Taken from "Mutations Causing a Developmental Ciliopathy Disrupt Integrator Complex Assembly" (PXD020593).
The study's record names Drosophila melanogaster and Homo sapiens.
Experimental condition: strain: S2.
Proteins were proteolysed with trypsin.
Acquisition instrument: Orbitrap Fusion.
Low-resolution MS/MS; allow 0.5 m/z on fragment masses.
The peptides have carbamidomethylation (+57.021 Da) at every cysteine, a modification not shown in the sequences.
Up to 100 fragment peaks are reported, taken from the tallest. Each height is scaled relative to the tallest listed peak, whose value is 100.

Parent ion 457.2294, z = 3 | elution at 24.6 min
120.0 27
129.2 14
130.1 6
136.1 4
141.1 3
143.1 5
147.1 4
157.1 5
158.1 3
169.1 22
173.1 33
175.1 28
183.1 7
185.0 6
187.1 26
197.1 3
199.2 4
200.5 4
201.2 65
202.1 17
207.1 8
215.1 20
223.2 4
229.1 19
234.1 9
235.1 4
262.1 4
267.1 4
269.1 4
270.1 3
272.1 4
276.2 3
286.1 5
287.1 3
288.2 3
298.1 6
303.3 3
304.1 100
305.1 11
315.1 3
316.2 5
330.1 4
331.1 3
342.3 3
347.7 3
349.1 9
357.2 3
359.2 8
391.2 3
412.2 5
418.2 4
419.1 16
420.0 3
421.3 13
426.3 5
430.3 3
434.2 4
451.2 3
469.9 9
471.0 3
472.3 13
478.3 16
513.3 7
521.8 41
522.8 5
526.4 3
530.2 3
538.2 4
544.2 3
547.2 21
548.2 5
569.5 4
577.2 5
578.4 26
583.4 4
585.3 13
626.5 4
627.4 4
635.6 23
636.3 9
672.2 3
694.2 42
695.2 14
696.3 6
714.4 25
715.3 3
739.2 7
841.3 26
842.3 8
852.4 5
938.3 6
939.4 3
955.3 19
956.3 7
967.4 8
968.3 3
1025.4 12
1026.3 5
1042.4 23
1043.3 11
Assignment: VDLSNFFKDER
Estimated confidence: confident
Calculated mass: 1368.6674 Da | Intensity explained: 50% | Protein's organism: Drosophila melanogaster | Observed mass: 1368.666 Da | Residues the ladder does not order: none
Ions assigned:
y1 175.1
y2 304.1
y3 419.1
y4 547.2
y5 694.2
y5^2 347.7
y6 841.3
y6^2 421.3
y7 955.3
y7^2 478.3
y8 1042.4
y8^2 521.8
y9^2 578.4
y10^2 635.6
b2 215.1
y2-H2O 286.1
y8-NH3 1025.4
a2 187.1
imm. F 120.0
y3 isotope 420.0
y4 isotope 548.2
y5 isotope 695.2
y6 isotope 842.3
y7 isotope 956.3
y8-NH3 isotope 1026.3
y8 isotope 1043.3